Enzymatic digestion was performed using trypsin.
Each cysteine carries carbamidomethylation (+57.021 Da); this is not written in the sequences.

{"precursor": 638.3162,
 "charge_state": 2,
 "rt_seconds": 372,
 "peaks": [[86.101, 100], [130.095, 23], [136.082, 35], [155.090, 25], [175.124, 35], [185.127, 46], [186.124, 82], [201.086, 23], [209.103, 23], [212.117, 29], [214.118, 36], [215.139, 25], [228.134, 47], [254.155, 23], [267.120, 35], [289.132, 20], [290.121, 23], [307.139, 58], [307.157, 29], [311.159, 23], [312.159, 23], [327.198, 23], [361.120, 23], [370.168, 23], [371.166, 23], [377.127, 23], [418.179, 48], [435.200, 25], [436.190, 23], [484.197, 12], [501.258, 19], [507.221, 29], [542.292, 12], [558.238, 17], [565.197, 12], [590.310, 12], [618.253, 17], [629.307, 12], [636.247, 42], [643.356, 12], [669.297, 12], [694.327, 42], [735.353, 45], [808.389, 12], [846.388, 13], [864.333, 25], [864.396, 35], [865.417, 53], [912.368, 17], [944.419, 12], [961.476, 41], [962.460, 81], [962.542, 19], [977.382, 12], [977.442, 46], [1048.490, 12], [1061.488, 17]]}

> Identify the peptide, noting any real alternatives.
GGIAIEVEAECK
ID confidence: 0.99

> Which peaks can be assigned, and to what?
b3 228.134; y2-H2O 289.132; y2-NH3 290.121; y2 307.139; internal-AEC 361.120; y3-H2O 418.179; y3 436.190; y4 507.221; y5-H2O 618.253; precursor-H2O++ 629.307; y5 636.247; y6 735.353; y7-H2O 846.388; y7 864.396; y8 977.442; y9 1048.490

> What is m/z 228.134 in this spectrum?
m/z 228.134 = b3; the first 3 residues (GGI), charge 1+.

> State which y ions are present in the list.
y2, y3, y4, y5, y6, y7, y8 and y9.